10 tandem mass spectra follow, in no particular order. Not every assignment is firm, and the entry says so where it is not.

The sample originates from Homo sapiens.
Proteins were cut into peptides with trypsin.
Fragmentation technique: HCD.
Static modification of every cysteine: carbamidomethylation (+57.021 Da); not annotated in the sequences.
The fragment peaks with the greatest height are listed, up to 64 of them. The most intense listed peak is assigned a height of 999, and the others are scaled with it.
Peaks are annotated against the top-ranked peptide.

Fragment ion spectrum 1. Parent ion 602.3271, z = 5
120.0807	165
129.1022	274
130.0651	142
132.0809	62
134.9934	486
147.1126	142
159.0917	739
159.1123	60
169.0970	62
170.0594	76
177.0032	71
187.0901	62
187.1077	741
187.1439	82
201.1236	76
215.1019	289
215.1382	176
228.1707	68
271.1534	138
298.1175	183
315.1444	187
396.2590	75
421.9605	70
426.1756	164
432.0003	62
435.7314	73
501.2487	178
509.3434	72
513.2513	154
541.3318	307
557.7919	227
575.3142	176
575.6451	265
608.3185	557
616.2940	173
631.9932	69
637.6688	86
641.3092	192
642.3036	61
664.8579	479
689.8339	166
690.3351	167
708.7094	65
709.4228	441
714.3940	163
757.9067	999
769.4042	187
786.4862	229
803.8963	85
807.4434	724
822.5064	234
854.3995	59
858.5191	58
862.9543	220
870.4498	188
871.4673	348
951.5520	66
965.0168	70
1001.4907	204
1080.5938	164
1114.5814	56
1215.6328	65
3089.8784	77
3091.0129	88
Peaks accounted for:
757.91 y13^2
187.11 a2
159.09 immonium W
807.44 y14^2
608.32 y10^2
664.86 y11^2
709.42 b7
871.47 y15^2
541.33 b5
215.10 b2
822.51 b8
557.79 y9^2
862.95 y15-NH3^2
1001.49 y8
641.31 y5
870.45 y7
769.40 y6
315.14 internal WQ
501.25 y8^2
215.14 internal LT
1080.59 b10
714.39 y12^2
513.25 y4
187.14 internal LT-CO
396.26 internal KVPA
435.73 y7^2
228.17 internal VK
951.55 b9
1215.63 y10
169.10 internal PA
1114.58 y9
Putative peptide: DVVKVPALEEWQVSVLTLMTKQHNSR
Match confidence: 0.99
Modified residues: none
Elemental formula: C133H219N37O40S
Source protein: Ret finger protein-like 4B (RFPL4B, Q6ZWI9)
Observed mass: 3006.599 Da

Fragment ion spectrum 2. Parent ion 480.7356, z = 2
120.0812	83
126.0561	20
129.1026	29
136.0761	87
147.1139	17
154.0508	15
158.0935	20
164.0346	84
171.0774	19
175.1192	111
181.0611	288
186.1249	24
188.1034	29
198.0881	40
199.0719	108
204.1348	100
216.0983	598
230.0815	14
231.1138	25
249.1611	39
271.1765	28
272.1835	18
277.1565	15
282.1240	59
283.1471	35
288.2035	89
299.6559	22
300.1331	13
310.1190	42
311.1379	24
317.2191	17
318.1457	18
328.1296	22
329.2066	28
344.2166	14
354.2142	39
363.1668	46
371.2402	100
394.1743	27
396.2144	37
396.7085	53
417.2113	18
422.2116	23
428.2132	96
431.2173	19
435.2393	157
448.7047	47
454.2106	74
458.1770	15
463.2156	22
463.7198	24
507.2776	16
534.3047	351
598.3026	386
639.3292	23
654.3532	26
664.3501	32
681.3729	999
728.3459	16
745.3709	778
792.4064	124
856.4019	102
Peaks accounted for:
681.37 y5-CH4SO
745.37 y5
216.10 b2
598.30 y4
534.30 y4-CH4SO
435.24 y3
175.12 y1
199.07 b2-NH3
856.40 y6-NH3
371.24 y3-CH4SO
288.20 y2
136.08 immonium Y
120.08 immonium F
363.17 b3
198.09 b2-H2O
283.15 internal FY-CO
188.10 a2
271.18 y2-NH3
311.14 internal FY
299.66 y4^2
158.09 y1-NH3
728.35 y5-NH3
458.18 internal FYM[Oxidation]
Putative peptide: SQFYM[Oxidation]LR
Match confidence: 0.99
Modified residues: oxidation on M5
Elemental formula: C43H65N11O12S
Source protein: Sestrin-3 (SESN3, P58005)
Observed mass: 959.457 Da

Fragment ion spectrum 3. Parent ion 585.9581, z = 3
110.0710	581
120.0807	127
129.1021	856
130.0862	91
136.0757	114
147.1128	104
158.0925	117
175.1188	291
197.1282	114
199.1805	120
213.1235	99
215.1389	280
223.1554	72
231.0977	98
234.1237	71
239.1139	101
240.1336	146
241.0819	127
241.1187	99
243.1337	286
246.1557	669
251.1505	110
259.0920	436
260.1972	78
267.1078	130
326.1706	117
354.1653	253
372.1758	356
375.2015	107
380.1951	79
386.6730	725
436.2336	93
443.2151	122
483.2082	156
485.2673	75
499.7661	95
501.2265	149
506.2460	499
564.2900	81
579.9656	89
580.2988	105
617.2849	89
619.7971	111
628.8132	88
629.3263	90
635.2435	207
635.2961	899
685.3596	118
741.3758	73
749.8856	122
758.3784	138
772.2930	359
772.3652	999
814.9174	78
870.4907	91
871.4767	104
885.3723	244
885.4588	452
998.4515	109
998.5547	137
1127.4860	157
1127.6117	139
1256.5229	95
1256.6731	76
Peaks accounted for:
635.30 y5
386.67 y6^2
246.16 y2
110.07 immonium H
506.25 y4
175.12 y1
501.23 internal Q[Deamidated]ELE
240.13 b2-H2O
443.22 y7^2
685.36 y11^2
158.09 y1-NH3
619.80 y10-H2O^2
375.20 y3
580.30 precursor-H2O^3 iso1
241.12 b2-NH3
499.77 y8^2
436.23 b7^2
629.33 b5
617.28 y5-H2O
579.97 precursor-H2O^3
628.81 y10^2
564.29 y9^2
380.20 internal LHE
485.27 internal LEEI
Putative peptide: KQ[Deamidated]ELEEILHEMEAR
Match confidence: 0.99
Modified residues: deamidation on Q2
Elemental formula: C74H122N20O27S
Source protein: Myosin-11 (MYH11, P35749)
Observed mass: 1754.852 Da

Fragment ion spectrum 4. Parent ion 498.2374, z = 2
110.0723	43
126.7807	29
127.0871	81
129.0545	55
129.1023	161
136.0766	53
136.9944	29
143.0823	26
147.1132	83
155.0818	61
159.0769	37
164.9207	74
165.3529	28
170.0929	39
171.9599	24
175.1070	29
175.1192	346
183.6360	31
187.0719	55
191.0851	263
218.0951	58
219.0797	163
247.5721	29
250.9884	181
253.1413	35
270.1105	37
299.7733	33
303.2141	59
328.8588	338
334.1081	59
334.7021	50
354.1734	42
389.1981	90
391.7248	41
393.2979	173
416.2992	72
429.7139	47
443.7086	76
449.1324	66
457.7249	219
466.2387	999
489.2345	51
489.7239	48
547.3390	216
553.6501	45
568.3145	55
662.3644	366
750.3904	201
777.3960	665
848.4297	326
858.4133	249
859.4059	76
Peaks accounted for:
466.24 precursor-CH4SO^2
777.40 y6
662.36 y5
175.12 y1
848.43 y7
191.09 a2
547.34 y4
219.08 b2
389.20 y6^2
416.30 y3
449.13 b4
155.08 b2-CH4SO
303.21 y2
334.11 b3
187.07 internal AD
489.23 precursor-H2O^2
489.72 precursor-NH3^2
270.11 b3-CH4SO
159.08 internal AD-CO
Putative peptide: M[Oxidation]ADDMLKR
Match confidence: 0.99
Modified residues: oxidation on M1
Elemental formula: C39H70N12O14S2
Source protein: 2-amino-3-ketobutyrate coenzyme A ligase, mitochondrial (GCAT, O75600)
Observed mass: 994.460 Da

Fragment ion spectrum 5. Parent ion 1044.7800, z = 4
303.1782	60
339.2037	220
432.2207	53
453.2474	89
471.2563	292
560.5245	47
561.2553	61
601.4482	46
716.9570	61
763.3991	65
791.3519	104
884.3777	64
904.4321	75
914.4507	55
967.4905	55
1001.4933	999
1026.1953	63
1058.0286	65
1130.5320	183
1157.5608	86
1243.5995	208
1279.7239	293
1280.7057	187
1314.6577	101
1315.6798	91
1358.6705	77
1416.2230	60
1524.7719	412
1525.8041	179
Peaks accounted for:
1001.49 y8
1524.77 y13
471.26 b4
339.20 internal PLQ
1243.60 y10
1130.53 y9
791.35 y6
1314.66 y11
453.25 b4-H2O
904.43 y7
561.26 y4
303.18 y2
914.45 b16^2
432.22 y3
Putative peptide: ENKVPEELQDKEFAAVLQDEPLQPLALEPLTEEEQR as its M+1 isotope
Match confidence: 0.50
Also possible: ENKVPEELQDKEFAAVLQ[Deamidated]DEPLQPLALEPLTEEEQR 0.20; ENKVPEELQ[Deamidated]DKEFAAVLQDEPLQPLALEPLTEEEQR 0.10; ENKVPEELQDKEFAAVLQDEPLQ[Deamidated]PLALEPLTEEEQR 0.05
Source protein: GRB10-interacting GYF protein 1 (GIGYF1, O75420)
Observed mass: 4175.091 Da (M+1 peak)

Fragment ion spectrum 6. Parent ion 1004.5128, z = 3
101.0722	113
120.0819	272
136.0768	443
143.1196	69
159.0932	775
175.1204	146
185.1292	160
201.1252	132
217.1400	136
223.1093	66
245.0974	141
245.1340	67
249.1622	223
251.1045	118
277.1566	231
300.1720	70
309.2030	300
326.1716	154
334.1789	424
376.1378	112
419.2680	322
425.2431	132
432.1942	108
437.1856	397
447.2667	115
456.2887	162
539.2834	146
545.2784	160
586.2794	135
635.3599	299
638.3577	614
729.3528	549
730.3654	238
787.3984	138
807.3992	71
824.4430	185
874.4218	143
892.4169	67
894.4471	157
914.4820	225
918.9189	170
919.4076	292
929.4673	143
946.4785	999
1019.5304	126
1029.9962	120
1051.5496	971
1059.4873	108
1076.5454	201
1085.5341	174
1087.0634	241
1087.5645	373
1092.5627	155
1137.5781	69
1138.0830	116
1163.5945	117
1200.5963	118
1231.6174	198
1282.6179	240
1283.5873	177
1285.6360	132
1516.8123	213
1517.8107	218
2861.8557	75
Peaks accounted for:
946.48 y16^2
1051.55 y18^2
159.09 immonium W
136.08 immonium Y
437.19 b3
1087.56 y19^2 iso1
635.36 y5
1087.06 y19^2
914.48 y16-CH4SO^2
1517.81 y13 iso1
1516.81 y13
1231.62 y22^2
175.12 y1
586.28 internal PLPM[Oxidation]M
251.10 b2
1138.08 y20^2 iso1
376.14 internal PM[Oxidation]M
1137.58 y20^2
892.42 b8-H2O
223.11 a2
Putative peptide: SYWLSTTAPLPM[Oxidation]MPVAEDEIKPYISR
Match confidence: 0.90
Modified residues: oxidation on M12
Elemental formula: C137H211N31O41S2
Observed mass: 3010.517 Da

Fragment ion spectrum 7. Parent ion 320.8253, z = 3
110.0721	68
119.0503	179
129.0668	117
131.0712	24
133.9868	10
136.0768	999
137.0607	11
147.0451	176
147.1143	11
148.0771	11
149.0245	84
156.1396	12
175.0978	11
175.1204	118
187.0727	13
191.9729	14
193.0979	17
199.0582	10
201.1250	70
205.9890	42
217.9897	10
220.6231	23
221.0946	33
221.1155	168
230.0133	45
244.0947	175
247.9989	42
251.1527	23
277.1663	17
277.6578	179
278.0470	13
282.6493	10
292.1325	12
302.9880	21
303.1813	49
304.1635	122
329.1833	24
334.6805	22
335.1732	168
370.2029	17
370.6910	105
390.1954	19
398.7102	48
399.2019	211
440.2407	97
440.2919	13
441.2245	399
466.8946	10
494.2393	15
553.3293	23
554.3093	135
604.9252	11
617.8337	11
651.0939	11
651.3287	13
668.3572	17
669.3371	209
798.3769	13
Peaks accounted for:
136.08 immonium Y
441.22 y3
399.20 y7^2
669.34 y5
277.66 y4^2
244.09 internal GAD
221.12 y3^2
335.17 y5^2
554.31 y4
304.16 y2
175.12 y1
129.07 internal GA
370.69 y6^2
110.07 immonium H
221.09 b2
251.15 internal IH
390.20 y7-H2O^2
193.10 a2
187.07 internal AD
651.33 y5-H2O
292.13 b3
Putative peptide: YGADIHQ[Deamidated]R
Match confidence: 0.99
Modified residues: deamidation on Q7
Elemental formula: C41H61N13O14
Source protein: Protein phosphatase 1 regulatory subunit 27 (PPP1R27, Q86WC6)
Observed mass: 959.454 Da

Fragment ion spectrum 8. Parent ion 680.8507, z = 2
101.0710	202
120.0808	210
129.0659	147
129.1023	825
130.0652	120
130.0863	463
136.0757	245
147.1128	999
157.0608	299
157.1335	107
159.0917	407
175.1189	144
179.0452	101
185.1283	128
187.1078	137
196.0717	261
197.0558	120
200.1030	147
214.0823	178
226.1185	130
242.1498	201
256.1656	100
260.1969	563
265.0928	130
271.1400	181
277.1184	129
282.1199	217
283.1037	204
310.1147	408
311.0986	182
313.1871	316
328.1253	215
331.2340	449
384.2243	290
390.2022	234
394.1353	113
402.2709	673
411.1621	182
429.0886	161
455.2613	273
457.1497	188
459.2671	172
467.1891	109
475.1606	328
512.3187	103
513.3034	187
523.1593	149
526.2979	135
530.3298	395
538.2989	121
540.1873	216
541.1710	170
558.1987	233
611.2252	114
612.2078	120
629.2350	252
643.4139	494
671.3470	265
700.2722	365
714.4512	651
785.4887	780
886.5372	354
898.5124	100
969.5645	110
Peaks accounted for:
147.11 y1
129.10 y1-H2O
785.49 y8
402.27 y4
714.45 y7
260.20 y2
643.41 y6
130.09 y1-NH3
331.23 y3
530.33 y5
700.27 b7-H2O
886.54 y9
475.16 b4
313.19 internal ALQ
384.22 internal AALQ
629.24 b6-H2O
558.20 b5-H2O
101.07 immonium Q
242.15 internal LQ
457.15 b4-H2O
513.30 y5-NH3
271.14 internal QAA
200.10 internal QA
185.13 internal AL
157.13 internal AL-CO
256.17 internal AAL
Putative peptide: [Carbamyl]-Q[Deamidated]GNMTAALQAALK
Match confidence: 0.70
Also possible: [Carbamyl]-QGN[Deamidated]MTAALQAALK 0.25
Positional isomers that this scan does not fully resolve.
Source protein: Actin-related protein 2/3 complex subunit 5 (ARPC5, O15511)
Observed mass: 1359.687 Da

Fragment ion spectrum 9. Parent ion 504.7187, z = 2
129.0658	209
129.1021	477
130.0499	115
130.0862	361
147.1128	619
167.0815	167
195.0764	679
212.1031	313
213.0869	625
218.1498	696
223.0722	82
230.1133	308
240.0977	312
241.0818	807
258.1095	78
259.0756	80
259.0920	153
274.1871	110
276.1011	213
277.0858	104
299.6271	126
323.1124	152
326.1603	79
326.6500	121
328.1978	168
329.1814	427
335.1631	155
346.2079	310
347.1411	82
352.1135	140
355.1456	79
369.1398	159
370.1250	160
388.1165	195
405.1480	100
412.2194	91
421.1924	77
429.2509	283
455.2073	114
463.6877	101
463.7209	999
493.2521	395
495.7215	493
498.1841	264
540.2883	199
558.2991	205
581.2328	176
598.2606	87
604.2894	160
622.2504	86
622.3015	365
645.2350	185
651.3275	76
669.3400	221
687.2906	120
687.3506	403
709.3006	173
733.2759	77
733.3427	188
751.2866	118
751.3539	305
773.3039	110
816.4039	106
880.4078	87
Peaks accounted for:
241.08 b2-NH3
218.15 y2
147.11 y1
129.10 y1-H2O
329.18 y3-NH3
130.09 y1-NH3
240.10 b2-H2O
346.21 y3
230.11 a2
498.18 b4-H2O
328.20 y3-H2O
370.13 b3-NH3
369.14 b3-H2O
347.14 internal M[Oxidation]QA
258.11 b2
Putative peptide: QEEEM[Oxidation]QAK
Match confidence: 0.99
Modified residues: oxidation on M5
Elemental formula: C39H65N11O18S
Source protein: Myosin-11 (MYH11, P35749)
Observed mass: 1007.423 Da

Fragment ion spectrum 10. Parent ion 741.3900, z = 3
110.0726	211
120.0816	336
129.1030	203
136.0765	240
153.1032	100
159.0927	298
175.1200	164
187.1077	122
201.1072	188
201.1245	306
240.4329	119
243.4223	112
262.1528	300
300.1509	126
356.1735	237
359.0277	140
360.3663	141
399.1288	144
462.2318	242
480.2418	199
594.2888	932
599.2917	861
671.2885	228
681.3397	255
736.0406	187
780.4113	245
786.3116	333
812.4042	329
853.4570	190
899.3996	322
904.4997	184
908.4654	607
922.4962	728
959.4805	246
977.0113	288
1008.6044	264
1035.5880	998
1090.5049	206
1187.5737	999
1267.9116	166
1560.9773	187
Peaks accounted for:
1187.57 y10
1035.59 b9
594.29 y10^2
599.29 y5
922.50 b8
120.08 immonium F
812.40 y7
201.12 internal LS
681.34 y6-NH3
959.48 y8
462.23 y4
110.07 immonium H
1090.50 y9
480.24 y8^2
904.50 b8-H2O
175.12 y1
300.15 y5^2
Putative peptide: [Acetyl]-EVPRPLSTLPMFNVHTGER
Match confidence: 0.90
Modified residues: acetylation on the N-terminus
Elemental formula: C98H156N28O29S
Source protein: Alpha-sarcoglycan (SGCA, Q16586)
Observed mass: 2221.148 Da